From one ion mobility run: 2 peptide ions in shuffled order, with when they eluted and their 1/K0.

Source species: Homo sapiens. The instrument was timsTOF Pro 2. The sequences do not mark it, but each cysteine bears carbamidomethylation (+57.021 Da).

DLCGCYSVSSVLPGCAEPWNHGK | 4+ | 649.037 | 34.4 min | 1.046
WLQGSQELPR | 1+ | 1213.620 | 23.7 min | 1.218